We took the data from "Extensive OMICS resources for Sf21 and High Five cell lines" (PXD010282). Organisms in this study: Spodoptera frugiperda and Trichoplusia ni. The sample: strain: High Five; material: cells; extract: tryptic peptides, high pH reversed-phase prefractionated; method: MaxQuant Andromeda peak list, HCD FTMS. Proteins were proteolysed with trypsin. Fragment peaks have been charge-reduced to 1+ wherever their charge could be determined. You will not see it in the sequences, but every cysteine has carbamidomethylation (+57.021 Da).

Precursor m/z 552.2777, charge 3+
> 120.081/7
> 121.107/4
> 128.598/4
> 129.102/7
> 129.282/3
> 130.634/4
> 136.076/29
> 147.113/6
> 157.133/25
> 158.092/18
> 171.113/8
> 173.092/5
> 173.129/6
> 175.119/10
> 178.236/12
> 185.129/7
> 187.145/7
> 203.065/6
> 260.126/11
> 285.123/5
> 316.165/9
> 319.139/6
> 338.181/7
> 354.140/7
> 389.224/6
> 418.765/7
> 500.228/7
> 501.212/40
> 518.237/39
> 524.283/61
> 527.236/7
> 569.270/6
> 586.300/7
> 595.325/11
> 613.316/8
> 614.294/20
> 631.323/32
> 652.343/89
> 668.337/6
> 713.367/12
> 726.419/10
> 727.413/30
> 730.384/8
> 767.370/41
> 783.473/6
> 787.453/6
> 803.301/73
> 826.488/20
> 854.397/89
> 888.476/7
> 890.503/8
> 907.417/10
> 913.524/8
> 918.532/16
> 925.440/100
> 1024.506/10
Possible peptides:
- QAGNFLVASDGASVYR 0.99
Theoretical neutral mass: 1653.8111 Da
Mass error: +0.1 ppm
Species: Trichoplusia ni
Measured neutral mass: 1653.811 Da
Order not shown by the fragments: Q1-F5, S13-V14
Fragment annotation: 120.081 immonium F; 136.076 immonium Y; 158.092 y1-NH3; 171.113 int. VA; 175.119 y1; 203.065 int. SD; 319.139 int. GNF; 338.181 y2; 354.140 b4-NH3; 500.228 b5-H2O; 501.212 b5-NH3; 518.237 b5; 524.283 y4; 595.325 y5; 613.316 b6-H2O; 614.294 b6-NH3; 631.323 b6; 652.343 y6; 713.367 b7-NH3; 730.384 b7; 767.370 y7; 854.397 y8; 925.440 y9; 1024.506 y10